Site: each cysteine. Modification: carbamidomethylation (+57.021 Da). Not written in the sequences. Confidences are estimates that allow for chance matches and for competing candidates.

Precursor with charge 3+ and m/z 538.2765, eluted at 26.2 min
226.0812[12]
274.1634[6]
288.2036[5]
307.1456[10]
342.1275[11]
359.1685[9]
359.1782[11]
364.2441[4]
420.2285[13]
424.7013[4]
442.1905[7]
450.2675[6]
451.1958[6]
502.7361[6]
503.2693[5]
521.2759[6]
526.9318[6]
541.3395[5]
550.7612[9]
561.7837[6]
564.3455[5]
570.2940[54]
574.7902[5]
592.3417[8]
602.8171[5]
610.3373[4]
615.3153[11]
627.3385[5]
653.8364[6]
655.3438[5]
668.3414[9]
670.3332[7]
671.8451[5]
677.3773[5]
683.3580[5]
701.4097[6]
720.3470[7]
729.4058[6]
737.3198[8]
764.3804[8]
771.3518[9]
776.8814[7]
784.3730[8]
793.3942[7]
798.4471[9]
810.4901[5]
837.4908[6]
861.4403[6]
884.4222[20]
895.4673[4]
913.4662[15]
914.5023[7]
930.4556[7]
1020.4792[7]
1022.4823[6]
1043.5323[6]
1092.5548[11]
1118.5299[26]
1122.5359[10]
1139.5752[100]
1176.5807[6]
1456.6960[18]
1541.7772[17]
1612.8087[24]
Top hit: ALT(-h2o)NLPHTDFTLCK - medium, 80%
Observed mass: 1611.808 Da
Fragment matches: 307.1456 y2 | 420.2285 y3 | 451.1958 internal PHTD | 502.7361 y8-NH3 2+ | 503.2693 y4-H2O | 521.2759 y4 | 550.7612 y9-H2O 2+ | 592.3417 b6 | 653.8364 b12 2+ | 668.3414 y5 | 701.4097 a7 | 729.4058 b7 | 884.4222 y7 | 1092.5548 b10 | 1118.5299 y9 | 1176.5807 b11-NH3 | 1541.7772 y13 | 1612.8087 prec

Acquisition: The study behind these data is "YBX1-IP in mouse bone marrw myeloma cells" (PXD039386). organism=Mus musculus. Cell lysis, YBX1 immunoprecipitation, SDS-PAGE, in-gel reduction (DTT), alkylation (iodoacetamide) and trypsin digestion, peptide extraction with acetonitrile/formic acid; LC-MS/MS on Q Exactive HF. Sample conditions: material: bone marrow myeloma cells; treatment: immunoprecipitation with anti-YBX1 antibody; extract: YBX1 immunoprecipitate, in-gel trypsin digest. Proteins were proteolysed with trypsin. Which instrument and fragmentation? Q Exactive HF and CID.